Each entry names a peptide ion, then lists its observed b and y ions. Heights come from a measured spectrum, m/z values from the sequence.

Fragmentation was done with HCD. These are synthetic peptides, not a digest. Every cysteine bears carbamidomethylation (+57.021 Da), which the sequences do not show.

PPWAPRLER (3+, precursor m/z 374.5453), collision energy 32
mass=175.119;height=19(y1) mass=195.113;height=1(b2) mass=304.162;height=1(y2)
mass=335.703;height=9(y5++) mass=371.222;height=20(y6++) mass=381.192;height=1(b3)
mass=417.246;height=3(y3) mass=452.229;height=1(b4) mass=464.262;height=56(y7++)
mass=512.788;height=100(y8++) mass=573.347;height=1(y4) mass=670.399;height=3(y5)
mass=741.437;height=3(y6) mass=927.516;height=3(y7)

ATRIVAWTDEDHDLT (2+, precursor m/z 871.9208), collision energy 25
mass=329.193;height=2(b3) mass=485.235;height=6(y4) mass=541.346;height=5(b5)
mass=600.262;height=3(y5) mass=612.383;height=4(b6) mass=698.336;height=14(b12++)
mass=729.305;height=4(y6) mass=755.850;height=100(b13++) mass=785.878;height=1(y13++)
mass=812.392;height=80(b14++) mass=844.332;height=1(y7) mass=899.510;height=2(b8)
mass=945.380;height=5(y8) mass=1014.537;height=8(b9) mass=1131.459;height=2(y9)
mass=1143.579;height=5(b10) mass=1202.496;height=3(y10) mass=1258.606;height=11(b11)
mass=1301.564;height=1(y11) mass=1395.665;height=1(b12) mass=1414.649;height=1(y12)

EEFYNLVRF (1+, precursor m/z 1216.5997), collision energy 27
mass=322.187;height=17(y2) mass=421.256;height=21(y3) mass=796.351;height=38(b6)
mass=958.515;height=100(y7) mass=1051.521;height=72(b8) mass=1087.557;height=63(y8)

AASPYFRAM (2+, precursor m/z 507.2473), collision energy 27
mass=143.081;height=19(b2) mass=150.058;height=6(y1) mass=221.095;height=2(y2)
mass=230.114;height=17(b3) mass=344.168;height=5(y5++) mass=377.197;height=3(y3)
mass=392.694;height=100(y6++) mass=436.210;height=44(y7++) mass=524.265;height=24(y4)
mass=687.328;height=32(y5) mass=784.381;height=62(y6) mass=793.399;height=1(b7)
mass=864.436;height=1(b8) mass=871.413;height=22(y7) mass=942.450;height=2(y8)